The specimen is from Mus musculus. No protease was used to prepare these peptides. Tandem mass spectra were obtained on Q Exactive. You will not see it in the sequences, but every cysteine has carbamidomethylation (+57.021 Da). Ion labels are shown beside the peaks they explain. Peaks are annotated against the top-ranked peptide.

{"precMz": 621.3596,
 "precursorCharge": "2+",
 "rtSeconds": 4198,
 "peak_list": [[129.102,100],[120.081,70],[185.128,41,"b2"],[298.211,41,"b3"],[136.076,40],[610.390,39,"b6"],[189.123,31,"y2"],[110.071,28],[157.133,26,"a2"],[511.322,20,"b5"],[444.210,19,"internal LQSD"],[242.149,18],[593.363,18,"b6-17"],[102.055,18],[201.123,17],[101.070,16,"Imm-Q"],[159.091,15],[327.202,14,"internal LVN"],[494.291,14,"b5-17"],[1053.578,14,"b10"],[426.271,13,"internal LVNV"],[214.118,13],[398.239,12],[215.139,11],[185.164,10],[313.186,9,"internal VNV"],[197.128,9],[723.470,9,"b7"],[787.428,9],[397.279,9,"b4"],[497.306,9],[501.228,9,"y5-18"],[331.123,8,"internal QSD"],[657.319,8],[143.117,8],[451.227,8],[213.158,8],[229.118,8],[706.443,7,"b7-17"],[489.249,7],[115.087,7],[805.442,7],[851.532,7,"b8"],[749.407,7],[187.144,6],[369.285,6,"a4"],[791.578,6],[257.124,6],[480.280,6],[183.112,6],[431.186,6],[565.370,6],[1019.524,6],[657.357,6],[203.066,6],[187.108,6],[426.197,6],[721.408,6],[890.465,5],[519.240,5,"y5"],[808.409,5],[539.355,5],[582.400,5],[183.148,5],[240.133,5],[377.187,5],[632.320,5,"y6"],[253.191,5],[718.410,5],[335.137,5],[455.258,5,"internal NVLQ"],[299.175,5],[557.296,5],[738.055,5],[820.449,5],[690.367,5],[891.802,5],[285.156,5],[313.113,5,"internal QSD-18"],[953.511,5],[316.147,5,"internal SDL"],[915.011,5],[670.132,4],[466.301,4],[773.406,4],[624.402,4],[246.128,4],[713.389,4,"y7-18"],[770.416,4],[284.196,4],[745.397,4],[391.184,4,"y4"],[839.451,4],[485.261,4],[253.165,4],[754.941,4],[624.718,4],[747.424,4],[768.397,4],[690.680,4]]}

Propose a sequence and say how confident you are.
ALLVNVLQSDLG
ID confidence: 99%

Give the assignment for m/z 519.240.
The annotation at m/z 519.240 is y5, which stands for the last 5 residues (QSDLG), charge 1+.

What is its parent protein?
Pancreatic triacylglycerol lipase (Pnlip, Q6P8U6), residues 146 to 157.